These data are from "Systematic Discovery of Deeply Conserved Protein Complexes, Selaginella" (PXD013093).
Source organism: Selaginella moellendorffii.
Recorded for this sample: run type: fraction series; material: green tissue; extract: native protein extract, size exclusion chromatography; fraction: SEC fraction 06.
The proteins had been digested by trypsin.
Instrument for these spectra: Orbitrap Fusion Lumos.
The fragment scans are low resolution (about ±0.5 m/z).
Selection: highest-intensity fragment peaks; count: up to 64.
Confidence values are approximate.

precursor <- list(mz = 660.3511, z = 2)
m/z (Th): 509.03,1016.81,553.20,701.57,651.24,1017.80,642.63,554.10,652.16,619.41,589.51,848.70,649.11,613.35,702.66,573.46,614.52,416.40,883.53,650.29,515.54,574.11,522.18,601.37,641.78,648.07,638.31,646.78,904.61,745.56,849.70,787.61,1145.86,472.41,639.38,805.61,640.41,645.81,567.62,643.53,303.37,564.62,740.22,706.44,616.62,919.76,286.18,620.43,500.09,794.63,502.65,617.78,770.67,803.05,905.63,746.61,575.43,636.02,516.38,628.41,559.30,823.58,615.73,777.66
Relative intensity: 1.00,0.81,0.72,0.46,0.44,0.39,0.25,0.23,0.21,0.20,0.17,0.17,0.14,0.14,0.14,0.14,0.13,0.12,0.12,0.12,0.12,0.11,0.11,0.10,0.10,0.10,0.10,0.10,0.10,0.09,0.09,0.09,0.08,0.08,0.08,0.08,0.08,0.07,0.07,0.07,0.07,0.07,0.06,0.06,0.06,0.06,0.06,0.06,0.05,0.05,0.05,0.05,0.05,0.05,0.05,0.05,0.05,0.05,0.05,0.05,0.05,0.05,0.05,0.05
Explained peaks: 286.18 is b3-H2O; 303.37 is y2; 416.40 is y3; 472.41 is b5; 509.03 is y9^2+; 515.54 is y4; 516.38 is y4 13C; 573.46 is y10^2+; 601.37 is b6-H2O; 614.52 is y5; 619.41 is b6; 620.43 is b6 13C; 651.24 is precursor-H2O^2+; 701.57 is y6; 702.66 is y6 13C; 706.44 is b7; 787.61 is b8-H2O; 805.61 is b8; 848.70 is y7; 849.70 is y7 13C; 904.61 is b9; 905.63 is b9 13C; 919.76 is y8; 1016.81 is y9; 1017.80 is y9 13C; 1145.86 is y10
Peptide candidates:
1) SSEPAFSVVIQR [confident]
Modifications: none
Chemical formula: C58H94N16O19
Calculated mass: 1318.6881 Da
Error: -0.4 ppm
Bond coverage: 9 of 11
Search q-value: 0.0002
Order not shown by the fragments: Q11-R12